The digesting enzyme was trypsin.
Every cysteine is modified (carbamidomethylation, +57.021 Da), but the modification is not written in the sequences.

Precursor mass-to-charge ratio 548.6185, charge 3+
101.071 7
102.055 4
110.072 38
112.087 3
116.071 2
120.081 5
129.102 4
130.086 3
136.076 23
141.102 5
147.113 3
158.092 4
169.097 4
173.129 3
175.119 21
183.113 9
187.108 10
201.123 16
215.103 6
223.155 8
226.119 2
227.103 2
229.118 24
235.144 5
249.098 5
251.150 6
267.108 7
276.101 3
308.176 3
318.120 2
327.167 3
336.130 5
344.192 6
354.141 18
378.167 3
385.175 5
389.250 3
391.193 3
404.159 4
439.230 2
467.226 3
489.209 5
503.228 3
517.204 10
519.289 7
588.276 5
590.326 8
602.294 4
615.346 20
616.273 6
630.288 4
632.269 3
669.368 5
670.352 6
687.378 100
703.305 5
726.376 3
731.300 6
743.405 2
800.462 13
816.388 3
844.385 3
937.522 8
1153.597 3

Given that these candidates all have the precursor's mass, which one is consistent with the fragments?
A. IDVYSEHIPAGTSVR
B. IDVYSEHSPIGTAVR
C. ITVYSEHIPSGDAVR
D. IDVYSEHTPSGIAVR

Selected: A, IDVYSEHIPAGTSVR. Matched b and y fragment ions: 10 for A, 6 for B, 1 for C and 6 for D.

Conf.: confident, 99%
What each peak is:
m/z 102.055: imm E
m/z 110.072: imm H
m/z 112.087: imm R-NH3
m/z 136.076: imm Y
m/z 141.102: int(PA-CO)
m/z 158.092: y1-NH3
m/z 169.097: int(PA)
m/z 175.119: y1
m/z 187.108: int(SV)
m/z 201.123: a2
m/z 215.103: int(DV)
m/z 223.155: int(HI-CO)
m/z 226.119: int(PAG)
m/z 229.118: b2
m/z 249.098: int(EH-H2O)
m/z 251.150: int(HI)
m/z 267.108: int(EH)
m/z 327.167: int(PAGT)
m/z 336.130: int(SEH-H2O)
m/z 344.192: y7²⁺
m/z 354.141: int(SEH)
m/z 378.167: int(DVY)
m/z 467.226: int(SEHI)
m/z 517.204: int(YSEH)
m/z 519.289: y5
m/z 590.326: y6
m/z 669.368: y7-H2O
m/z 670.352: y7-NH3
m/z 687.378: y7
m/z 800.462: y8
m/z 816.388: a7
m/z 844.385: b7
m/z 937.522: y9
m/z 1153.597: y11